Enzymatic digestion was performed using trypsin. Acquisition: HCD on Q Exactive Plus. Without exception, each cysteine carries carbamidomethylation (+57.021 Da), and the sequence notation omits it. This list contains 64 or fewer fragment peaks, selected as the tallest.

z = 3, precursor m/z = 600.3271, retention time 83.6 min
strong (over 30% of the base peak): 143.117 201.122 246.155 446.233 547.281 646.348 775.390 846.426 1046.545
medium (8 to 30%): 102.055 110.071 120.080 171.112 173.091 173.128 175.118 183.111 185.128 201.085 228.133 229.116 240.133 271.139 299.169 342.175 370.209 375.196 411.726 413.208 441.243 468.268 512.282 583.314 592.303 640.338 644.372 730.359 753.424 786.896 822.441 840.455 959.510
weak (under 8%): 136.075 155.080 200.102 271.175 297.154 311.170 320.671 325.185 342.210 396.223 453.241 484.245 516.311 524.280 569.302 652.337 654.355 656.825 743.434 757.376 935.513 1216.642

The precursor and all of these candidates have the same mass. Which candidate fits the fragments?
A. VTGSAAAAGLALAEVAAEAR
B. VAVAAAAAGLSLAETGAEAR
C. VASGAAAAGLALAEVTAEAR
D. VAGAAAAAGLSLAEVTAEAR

VAGAAAAAGLSLAEVTAEAR, listed as D. Count of matched b and y ions: 5 for A, 5 for B, 11 for C and 21 for D.

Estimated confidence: 0.99
Peaks accounted for: {"175.118": "y1", "246.155": "y2", "375.196": "y3", "446.233": "y4", "547.281": "y5", "646.348": "y6", "775.390": "y7", "846.426": "y8", "959.510": "y9", "1046.545": "y10", "1216.642": "y12", "171.112": "b2", "228.133": "b3", "299.169": "b4", "370.209": "b5", "441.243": "b6", "512.282": "b7", "583.314": "b8", "640.338": "b9", "753.424": "b10", "840.455": "b11", "757.376": "y7-H2O", "822.441": "b11-H2O", "143.117": "a2", "271.175": "a4", "342.210": "a5", "155.080": "internal TA-H2O", "173.091": "internal TA", "173.128": "internal LS-CO", "183.111": "internal LS-H2O", "185.128": "internal LA", "200.102": "internal AGA", "201.085": "internal AE", "201.122": "internal LS", "229.116": "internal EV", "271.139": "internal AGAA", "102.055": "imm(E)"}